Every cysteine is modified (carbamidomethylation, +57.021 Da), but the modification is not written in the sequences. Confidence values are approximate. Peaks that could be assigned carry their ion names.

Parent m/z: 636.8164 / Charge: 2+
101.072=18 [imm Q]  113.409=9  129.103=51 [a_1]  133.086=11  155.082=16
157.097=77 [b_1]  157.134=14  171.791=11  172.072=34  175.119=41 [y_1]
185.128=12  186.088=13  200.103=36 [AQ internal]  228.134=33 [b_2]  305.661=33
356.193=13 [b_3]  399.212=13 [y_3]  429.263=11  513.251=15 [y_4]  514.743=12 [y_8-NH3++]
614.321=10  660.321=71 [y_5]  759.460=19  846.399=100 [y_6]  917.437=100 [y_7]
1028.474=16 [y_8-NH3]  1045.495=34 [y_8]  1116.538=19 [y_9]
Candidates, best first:
* (carb)-LAQAWFNSHR [highly likely]
Chemical formula: C57H81N19O15
Precursor mass error: +1.8 ppm
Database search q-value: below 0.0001
Species: Mus musculus
Stretches of unproven order: S8-H9

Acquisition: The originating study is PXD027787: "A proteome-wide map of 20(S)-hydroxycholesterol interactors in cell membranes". The specimen is from Mus musculus. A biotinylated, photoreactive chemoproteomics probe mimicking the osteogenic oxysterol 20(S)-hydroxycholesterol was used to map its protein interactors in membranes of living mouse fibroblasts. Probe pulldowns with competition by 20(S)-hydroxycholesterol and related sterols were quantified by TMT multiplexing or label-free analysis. Sample conditions: strain: NIH3T3; material: cell lysate; extract: biotinylated 20(S)-hydroxycholesterol probe pulldown. The proteins had been digested by trypsin. Precursors were fragmented using HCD.